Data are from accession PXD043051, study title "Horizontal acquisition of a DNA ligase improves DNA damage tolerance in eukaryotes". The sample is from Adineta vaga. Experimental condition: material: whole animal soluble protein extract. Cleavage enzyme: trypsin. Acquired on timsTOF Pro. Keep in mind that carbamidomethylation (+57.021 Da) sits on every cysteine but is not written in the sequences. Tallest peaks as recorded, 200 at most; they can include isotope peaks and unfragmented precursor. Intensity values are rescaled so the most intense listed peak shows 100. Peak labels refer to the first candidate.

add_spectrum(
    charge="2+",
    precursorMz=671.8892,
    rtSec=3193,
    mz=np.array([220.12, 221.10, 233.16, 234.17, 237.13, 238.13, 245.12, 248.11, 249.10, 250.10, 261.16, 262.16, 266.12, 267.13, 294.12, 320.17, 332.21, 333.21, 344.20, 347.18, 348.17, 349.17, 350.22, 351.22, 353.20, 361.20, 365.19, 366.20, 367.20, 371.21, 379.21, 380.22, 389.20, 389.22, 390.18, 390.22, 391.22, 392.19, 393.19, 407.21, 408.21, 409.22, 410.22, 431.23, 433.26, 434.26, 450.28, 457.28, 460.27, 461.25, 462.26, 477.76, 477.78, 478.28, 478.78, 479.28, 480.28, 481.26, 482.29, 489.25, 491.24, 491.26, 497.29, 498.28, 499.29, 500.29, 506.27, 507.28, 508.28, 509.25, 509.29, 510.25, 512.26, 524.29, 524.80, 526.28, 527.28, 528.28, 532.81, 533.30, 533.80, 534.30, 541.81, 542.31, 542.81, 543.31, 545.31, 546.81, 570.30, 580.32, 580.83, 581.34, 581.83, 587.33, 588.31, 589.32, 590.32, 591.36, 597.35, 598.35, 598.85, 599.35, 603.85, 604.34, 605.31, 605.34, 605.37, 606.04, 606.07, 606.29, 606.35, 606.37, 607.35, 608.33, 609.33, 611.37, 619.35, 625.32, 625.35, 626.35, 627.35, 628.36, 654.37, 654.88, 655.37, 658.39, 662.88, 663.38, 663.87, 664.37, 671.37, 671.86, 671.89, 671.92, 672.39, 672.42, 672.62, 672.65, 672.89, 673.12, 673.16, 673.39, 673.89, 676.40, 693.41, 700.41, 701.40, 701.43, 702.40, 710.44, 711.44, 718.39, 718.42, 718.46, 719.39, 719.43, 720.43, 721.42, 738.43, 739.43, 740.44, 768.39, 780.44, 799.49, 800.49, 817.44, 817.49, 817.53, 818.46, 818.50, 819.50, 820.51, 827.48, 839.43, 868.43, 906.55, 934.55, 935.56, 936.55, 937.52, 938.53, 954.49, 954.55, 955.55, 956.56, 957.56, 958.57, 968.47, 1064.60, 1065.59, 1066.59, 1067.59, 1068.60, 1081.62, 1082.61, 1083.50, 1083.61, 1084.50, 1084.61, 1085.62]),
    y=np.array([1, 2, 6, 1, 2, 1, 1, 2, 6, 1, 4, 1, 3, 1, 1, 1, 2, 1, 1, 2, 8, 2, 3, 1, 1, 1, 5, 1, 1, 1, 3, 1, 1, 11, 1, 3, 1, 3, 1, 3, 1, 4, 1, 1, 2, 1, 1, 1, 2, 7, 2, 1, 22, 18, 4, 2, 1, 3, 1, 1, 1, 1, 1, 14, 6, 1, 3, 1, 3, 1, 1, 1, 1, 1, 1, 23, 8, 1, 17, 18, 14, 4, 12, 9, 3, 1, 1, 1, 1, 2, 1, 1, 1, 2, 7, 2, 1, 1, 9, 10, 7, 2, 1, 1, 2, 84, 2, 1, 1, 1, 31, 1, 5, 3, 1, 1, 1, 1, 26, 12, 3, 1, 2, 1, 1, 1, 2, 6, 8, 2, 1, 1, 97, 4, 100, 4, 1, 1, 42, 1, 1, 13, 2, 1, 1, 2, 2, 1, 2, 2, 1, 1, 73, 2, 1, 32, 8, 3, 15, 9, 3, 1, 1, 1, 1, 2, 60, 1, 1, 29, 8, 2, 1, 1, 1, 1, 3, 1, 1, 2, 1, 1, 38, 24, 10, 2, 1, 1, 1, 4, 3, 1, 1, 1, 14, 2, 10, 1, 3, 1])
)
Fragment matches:
* 233.16 = a(2)
* 234.17 = a(2) iso1
* 237.13 = internal-HV
* 238.13 = internal-QH-CO
* 245.12 = y(2)-NH3
* 261.16 = b(2)
* 262.16 = b(2) iso1
* 266.12 = internal-QH
* 267.13 = internal-QH iso1
* 344.20 = internal-PVF
* 350.22 = internal-HVI
* 351.22 = internal-HVI iso1
* 365.19 = internal-QHV
* 366.20 = internal-QHV iso1
* 367.20 = internal-QHV iso2
* 371.21 = b(3)-H2O
* 379.21 = internal-IQH
* 380.22 = internal-IQH iso1
* 389.22 = b(3)
* 390.22 = b(3) iso1
* 391.22 = b(3) iso2
* 392.19 = y(3)-NH3
* 393.19 = y(3)-NH3 iso1
* 409.22 = y(3)
* 410.22 = y(3) iso1
* 431.23 = internal-PVFS
* 477.78 = y(8) 2+
* 478.28 = internal-IQHV
* 479.28 = internal-IQHV iso1
* 491.26 = y(4)-NH3
* 498.28 = a(4)
* 499.29 = a(4) iso1
* 500.29 = a(4) iso2
* 508.28 = y(4)
* 509.25 = b(4)-NH3
* 509.29 = y(4) iso1
* 510.25 = b(4)-NH3 iso1
* 526.28 = b(4)
* 527.28 = b(4) iso1
* 528.28 = b(4) iso2
* 532.81 = b(9)-NH3 2+
* 533.30 = y(9)-NH3 2+
* 533.80 = y(9)-NH3 2+ iso1
* 534.30 = y(9)-NH3 2+ iso2
* 541.81 = y(9) 2+
* 542.31 = y(9) 2+ iso1
* 542.81 = y(9) 2+ iso2
* 587.33 = y(5)-H2O
* 588.31 = y(5)-NH3
* 589.32 = y(5)-NH3 iso1
* 597.35 = a(5)
* 598.35 = y(10) 2+
* 598.85 = y(10) 2+ iso1
* 599.35 = y(10) 2+ iso2
* 605.34 = y(5)
* 625.35 = b(5)
* 626.35 = b(5) iso1
* 627.35 = b(5) iso2
* 628.36 = b(5) iso3
* 662.88 = precursor-H2O 2+
* 663.38 = precursor-NH3 2+
* 663.87 = precursor-NH3 2+ iso1
* 664.37 = precursor-NH3 2+ iso2
* 671.89 = precursor 2+
* 672.39 = precursor 2+ iso1
* 700.41 = y(6)-H2O
* 701.40 = y(6)-NH3
* 702.40 = y(6)-NH3 iso1
* 710.44 = a(6)
* 711.44 = a(6) iso1
* 718.42 = y(6)
* 719.43 = y(6) iso1
* 720.43 = y(6) iso2
* 738.43 = b(6)
* 739.43 = b(6) iso1
* 740.44 = b(6) iso2
* 799.49 = y(7)-H2O
* 800.49 = y(7)-H2O iso1
* 817.49 = y(7)
* 818.46 = b(7)-NH3
* 818.50 = y(7) iso1
* 819.50 = y(7) iso2
* 820.51 = y(7) iso3
* 906.55 = a(8)
* 934.55 = b(8)
* 935.56 = b(8) iso1
* 937.52 = y(8)-NH3
* 938.53 = y(8)-NH3 iso1
* 954.55 = y(8)
* 955.55 = y(8) iso1
* 956.56 = y(8) iso2
* 957.56 = y(8) iso3
* 1064.60 = b(9)-NH3
* 1065.59 = y(9)-NH3
* 1066.59 = y(9)-NH3 iso1
* 1067.59 = y(9)-NH3 iso2
* 1068.60 = y(9)-NH3 iso3
* 1081.62 = b(9)
* 1082.61 = y(9)
* 1083.61 = y(9) iso1
* 1084.61 = y(9) iso2
* 1085.62 = y(9) iso3
Suggested sequence: FIQHVIPVFSR - 0.99
Modified residues: none; Precursor mass error: +6.0 ppm; Share of listed intensity explained: 82%; Neutral mass: 1341.764 Da; Order not shown by the fragments: S10-R11
Likely also present: FLDEASTLYER (2+, m/z 672.33): y(6) 768.39, y(7) 839.43, y(8) 968.47, y(9) 1083.50